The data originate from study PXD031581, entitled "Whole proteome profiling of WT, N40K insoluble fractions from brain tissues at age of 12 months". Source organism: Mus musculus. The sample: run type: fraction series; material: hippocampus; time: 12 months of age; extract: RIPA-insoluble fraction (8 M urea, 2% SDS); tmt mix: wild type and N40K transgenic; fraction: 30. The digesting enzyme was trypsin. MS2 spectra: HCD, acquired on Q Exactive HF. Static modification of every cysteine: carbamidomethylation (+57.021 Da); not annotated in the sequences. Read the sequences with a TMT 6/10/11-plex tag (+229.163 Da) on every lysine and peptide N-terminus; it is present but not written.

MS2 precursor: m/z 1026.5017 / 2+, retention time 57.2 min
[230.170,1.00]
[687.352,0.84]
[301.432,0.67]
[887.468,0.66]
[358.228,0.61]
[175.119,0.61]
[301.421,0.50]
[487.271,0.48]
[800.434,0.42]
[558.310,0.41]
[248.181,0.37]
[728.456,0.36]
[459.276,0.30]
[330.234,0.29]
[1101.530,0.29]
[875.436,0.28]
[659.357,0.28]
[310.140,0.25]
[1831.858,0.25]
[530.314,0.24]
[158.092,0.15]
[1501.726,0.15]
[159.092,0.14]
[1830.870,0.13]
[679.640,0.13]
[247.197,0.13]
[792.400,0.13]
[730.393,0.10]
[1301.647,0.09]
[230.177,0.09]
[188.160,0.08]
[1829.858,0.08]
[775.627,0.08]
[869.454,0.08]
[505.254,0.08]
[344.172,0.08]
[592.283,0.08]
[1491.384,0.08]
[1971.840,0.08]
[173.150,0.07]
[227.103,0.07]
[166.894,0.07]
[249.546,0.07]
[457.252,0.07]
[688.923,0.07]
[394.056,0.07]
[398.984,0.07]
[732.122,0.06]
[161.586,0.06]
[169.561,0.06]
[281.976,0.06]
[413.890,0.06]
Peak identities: 175.119 -> y1+ +R, 505.254 -> y4+ +GSW, 592.283 -> y5+ +S, 792.400 -> y7+ +IS, 358.228 -> b1+ +Q, 487.271 -> b2+ +E, 558.310 -> b3+ +A, 687.352 -> b4+ +E, 800.434 -> b5+ +L, 887.468 -> b6+ +S, 158.092 -> y1-NH3+, 344.172 -> y2-NH3+, 875.436 -> y8-CH4SO+, 1101.530 -> y10-CH4SO+, 1301.647 -> y12-CH4SO+, 1501.726 -> y14-CH4SO+, 869.454 -> b6-H2O+, 330.234 -> a1+, 459.276 -> a2+, 530.314 -> a3+, 659.357 -> a4+, 227.103 -> internal PE, 159.092 -> imm(W), 230.170 -> cleaved tag
Sequences that fit:
- QEAELSPEM(+15.99)ISSGSWR, 99%
PTMs: oxidation on M9
Error: +2.7 ppm
Matched intensity: 65%
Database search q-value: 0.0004
Protein: Phenylalanine--tRNA ligase alpha subunit (Farsa, Q8C0C7)
Location: 188-203
Organism: Mus musculus
Order not fixed by the main ion series: P7-M9, I10-S11, G13-W15